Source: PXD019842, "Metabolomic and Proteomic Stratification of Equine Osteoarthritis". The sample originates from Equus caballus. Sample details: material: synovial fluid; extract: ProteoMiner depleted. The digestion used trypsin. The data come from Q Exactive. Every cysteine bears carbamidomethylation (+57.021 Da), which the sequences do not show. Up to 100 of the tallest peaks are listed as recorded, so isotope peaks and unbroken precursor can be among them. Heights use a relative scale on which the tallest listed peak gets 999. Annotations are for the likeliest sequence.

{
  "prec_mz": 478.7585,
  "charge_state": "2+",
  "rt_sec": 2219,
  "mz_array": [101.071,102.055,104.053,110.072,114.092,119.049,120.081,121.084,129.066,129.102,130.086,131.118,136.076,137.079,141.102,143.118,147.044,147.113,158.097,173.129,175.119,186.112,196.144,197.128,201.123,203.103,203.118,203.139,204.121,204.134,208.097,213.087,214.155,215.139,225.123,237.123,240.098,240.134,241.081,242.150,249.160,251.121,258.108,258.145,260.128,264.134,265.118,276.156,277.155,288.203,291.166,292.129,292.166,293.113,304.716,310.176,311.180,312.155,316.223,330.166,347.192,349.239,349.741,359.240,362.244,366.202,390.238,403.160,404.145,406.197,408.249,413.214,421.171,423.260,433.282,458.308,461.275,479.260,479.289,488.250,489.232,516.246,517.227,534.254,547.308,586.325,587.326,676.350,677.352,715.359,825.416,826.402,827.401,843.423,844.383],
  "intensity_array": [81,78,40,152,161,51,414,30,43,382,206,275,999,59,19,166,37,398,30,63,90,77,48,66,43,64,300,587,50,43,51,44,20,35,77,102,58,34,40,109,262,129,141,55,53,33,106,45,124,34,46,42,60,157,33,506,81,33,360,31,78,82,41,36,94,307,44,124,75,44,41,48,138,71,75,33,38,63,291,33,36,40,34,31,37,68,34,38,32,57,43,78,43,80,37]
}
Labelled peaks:
imm. Q: 101.071
y1-H2O: 129.102
y1-NH3: 130.086
imm. Y: 136.076
imm. Y iso1: 137.079
y1: 147.113
a2: 214.155
b2-NH3: 225.123
b2: 242.150
y2-H2O: 292.166
y2: 310.176
y2 iso1: 311.180
int Q[+0.9840]YI: 406.197
int QQ[+0.9840]Y: 421.171
y3: 423.260
b4-H2O: 516.246
b4-NH3: 517.227
b4: 534.254
y4: 586.325
y4 iso1: 587.326
y5: 715.359
y6-NH3: 826.402
y6-NH3 iso1: 827.401
y6: 843.423
Proposed sequence: IQQ[+0.9840]YIYK
Certainty: near certain, 99%
Formula: C46H69N9O13 | Theoretical neutral mass: 955.5015 Da | Mass error: +1.0 ppm | Explained intensity: 36% | Cleavages seen: 6 of 6 | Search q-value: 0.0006 | Neutral mass: 955.502 Da